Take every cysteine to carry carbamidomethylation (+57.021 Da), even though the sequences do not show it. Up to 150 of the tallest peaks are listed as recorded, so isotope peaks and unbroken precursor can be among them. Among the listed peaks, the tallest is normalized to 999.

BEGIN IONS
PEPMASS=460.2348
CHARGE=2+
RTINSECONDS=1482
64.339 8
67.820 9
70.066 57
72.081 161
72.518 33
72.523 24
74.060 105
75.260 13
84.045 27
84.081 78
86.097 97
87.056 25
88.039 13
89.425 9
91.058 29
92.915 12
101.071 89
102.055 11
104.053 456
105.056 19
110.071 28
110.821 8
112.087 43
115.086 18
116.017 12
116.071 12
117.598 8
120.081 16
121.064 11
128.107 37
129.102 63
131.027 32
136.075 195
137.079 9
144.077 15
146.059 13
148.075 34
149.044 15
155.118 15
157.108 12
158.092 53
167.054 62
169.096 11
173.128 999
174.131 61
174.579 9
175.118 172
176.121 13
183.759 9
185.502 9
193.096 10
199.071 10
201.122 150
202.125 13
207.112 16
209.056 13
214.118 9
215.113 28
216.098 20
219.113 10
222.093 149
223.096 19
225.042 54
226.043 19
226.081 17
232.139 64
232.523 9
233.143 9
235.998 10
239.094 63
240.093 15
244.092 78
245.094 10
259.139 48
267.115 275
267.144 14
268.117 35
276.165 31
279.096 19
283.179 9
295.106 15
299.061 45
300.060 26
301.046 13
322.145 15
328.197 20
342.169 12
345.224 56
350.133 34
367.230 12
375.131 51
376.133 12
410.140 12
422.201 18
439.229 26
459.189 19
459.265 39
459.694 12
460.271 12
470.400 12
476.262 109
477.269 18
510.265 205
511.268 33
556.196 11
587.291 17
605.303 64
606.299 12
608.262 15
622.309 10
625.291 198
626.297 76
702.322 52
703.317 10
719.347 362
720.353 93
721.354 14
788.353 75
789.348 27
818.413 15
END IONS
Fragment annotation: 72.081 (immonium V) | 74.060 (a1) | 84.045 (immonium E-H2O) | 86.097 (immonium L/I) | 87.056 (immonium N) | 102.055 (immonium E) | 104.053 (immonium M) | 105.056 (immonium M isotope) | 112.087 (immonium R-NH3) | 157.108 (y1-H2O) | 158.092 (y1-NH3) | 173.128 (a2) | 174.131 (a2 isotope) | 175.118 (y1) | 176.121 (y1 isotope) | 201.122 (b2) | 202.125 (b2 isotope) | 214.118 (internal VN) | 215.113 (y2-NH3) | 216.098 (internal NE-CO) | 226.081 (internal NE-H2O) | 232.139 (y2) | 233.143 (y2 isotope) | 244.092 (internal NE) | 245.094 (internal NE isotope) | 328.197 (y3-NH3) | 345.224 (y3) | 375.131 (internal NEM) | 376.133 (internal NEM isotope) | 476.262 (y4) | 477.269 (y4 isotope) | 587.291 (y5-H2O) | 605.303 (y5) | 702.322 (y6-NH3) | 719.347 (y6) | 720.353 (y6 isotope) | 721.354 (y6 2nd isotope) | 818.413 (y7)
Assignment: TVNEMIGR 99%
Modifications: none; Formula: C37H66N12O13S; Monoisotopic mass: 918.4593 Da; Explained intensity: 56%; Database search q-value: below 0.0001; Measured neutral mass: 918.455 Da
Further peaks fit a co-eluting peptide: MYDAYTR, charge 2, m/z 460.20; its peaks: 276.165 (y2) | 439.229 (y3) | 510.265 (y4) | 625.291 (y5) | 788.353 (y6)

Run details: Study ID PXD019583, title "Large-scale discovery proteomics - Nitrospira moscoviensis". Species: Nitrospira moscoviensis. Protease: trypsin. Run on Q Exactive.